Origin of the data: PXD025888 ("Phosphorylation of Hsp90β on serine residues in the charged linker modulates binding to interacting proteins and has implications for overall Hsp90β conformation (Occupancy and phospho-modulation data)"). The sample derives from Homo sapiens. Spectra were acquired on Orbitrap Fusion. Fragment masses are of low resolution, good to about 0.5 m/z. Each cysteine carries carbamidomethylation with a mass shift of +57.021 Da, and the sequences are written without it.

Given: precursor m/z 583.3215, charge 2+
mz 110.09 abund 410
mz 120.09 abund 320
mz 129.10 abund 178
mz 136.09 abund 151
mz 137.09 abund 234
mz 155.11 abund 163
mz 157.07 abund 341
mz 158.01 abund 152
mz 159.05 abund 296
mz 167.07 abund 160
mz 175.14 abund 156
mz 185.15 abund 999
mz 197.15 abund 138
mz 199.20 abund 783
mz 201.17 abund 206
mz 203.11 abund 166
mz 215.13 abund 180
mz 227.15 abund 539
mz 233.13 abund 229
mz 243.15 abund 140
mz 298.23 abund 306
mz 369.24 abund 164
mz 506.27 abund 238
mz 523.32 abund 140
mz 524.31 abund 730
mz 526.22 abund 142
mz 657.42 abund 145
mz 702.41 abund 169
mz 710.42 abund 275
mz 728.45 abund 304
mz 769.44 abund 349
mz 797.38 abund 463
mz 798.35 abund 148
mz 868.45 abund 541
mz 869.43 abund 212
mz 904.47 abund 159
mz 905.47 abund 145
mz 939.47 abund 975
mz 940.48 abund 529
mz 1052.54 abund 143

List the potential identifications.
ILAASWPQNR(+10)
Assignment confidence: almost certain

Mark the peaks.
185.15: y1 | 939.47: y8 | 199.20: a2 | 524.31: y4 | 868.45: y7 | 227.15: b2 | 940.48: y8 isotope | 797.38: y6 | 298.23: b3 | 159.05: imm W | 710.42: y5 | 506.27: y4-H2O | 869.43: y7 isotope | 369.24: b4 | 167.07: y1-H2O | 798.35: y6 isotope | 1052.54: y9

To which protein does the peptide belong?
DNA repair protein complementing XP-C cells (XPC, Q01831), residues 899 to 908.